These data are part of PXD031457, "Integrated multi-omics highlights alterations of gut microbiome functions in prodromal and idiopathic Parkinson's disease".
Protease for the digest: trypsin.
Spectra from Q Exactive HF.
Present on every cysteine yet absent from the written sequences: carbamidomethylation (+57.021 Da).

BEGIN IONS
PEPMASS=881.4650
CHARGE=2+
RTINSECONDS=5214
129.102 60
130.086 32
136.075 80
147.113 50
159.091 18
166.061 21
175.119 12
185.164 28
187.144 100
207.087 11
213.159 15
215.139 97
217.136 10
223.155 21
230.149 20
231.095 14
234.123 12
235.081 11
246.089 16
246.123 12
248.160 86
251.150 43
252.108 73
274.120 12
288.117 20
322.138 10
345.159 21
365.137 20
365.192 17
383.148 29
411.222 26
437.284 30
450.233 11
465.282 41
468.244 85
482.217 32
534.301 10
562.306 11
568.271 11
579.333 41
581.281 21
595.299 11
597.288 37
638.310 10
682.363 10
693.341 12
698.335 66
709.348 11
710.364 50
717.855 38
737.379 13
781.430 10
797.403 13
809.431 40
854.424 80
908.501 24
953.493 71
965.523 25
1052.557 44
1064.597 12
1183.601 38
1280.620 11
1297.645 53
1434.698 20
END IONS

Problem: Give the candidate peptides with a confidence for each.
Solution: {"TLIHNMVVGVTEGYTK": "99%"}

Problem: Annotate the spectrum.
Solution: 147.11 is y1, 248.16 is y2, 411.22 is y3, 468.24 is y4, 597.29 is y5, 698.34 is y6, 797.40 is y7, 854.42 is y8, 953.49 is y9, 1052.56 is y10, 1183.60 is y11, 1297.65 is y12, 1434.70 is y13, 717.86 is y13++, 215.14 is b2, 465.28 is b4, 710.36 is b6, 809.43 is b7, 908.50 is b8, 965.52 is b9, 1064.60 is b10, 129.10 is y1-H2O, 130.09 is y1-NH3, 230.15 is y2-H2O, 450.23 is y4-H2O, 1280.62 is y12-NH3, 709.35 is y13-NH3++, 693.34 is b6-NH3, 187.14 is a2, 437.28 is a4, 223.16 is internal IH-CO, 231.10 is internal TE, 246.09 is internal NM, 251.15 is internal IH, 252.11 is internal HN, 288.12 is internal TEG, 322.14 is internal GYT, 345.16 is internal NMV, 365.19 is internal IHN, 383.15 is internal HNM, 482.22 is internal HNMV, 136.08 is imm Y

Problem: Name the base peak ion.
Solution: m/z 187.144 = a2; the first 2 residues (TL), charge 1+, minus CO.

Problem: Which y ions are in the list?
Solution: y1, y2, y3, y4, y5, y6, y7, y8, y9, y10, y11, y12 and y13.